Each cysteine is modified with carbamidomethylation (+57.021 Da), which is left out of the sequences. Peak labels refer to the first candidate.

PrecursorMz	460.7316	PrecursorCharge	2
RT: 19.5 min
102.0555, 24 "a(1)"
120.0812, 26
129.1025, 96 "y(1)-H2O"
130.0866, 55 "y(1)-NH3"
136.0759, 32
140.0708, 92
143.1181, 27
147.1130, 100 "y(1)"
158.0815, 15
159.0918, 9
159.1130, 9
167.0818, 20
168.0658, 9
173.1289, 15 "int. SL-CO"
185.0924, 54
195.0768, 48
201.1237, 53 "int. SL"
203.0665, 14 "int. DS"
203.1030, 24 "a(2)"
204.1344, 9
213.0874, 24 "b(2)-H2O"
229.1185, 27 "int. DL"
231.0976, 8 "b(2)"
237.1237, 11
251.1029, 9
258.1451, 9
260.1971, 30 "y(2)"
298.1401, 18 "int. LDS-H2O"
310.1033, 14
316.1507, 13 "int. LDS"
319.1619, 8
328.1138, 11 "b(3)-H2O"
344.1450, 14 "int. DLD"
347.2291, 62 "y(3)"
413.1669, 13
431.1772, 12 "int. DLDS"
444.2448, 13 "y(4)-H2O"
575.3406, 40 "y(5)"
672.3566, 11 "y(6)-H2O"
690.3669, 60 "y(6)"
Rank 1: ETDLDSLK (confident, 99%)
PTMs: none; Precursor mass error: -1.3 ppm; Explained intensity: 64%; Backbone bonds with an ion: 5 of 7; From protein: Tax1-binding protein 1 homolog (Tax1bp1, Q3UKC1); Location: 249-256; Neutral mass: 919.449 Da

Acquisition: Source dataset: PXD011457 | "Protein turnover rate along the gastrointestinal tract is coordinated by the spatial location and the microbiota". In terms of species, the sample is from Mus musculus. Enzyme used for proteolysis: trypsin. Fragmentation used: HCD.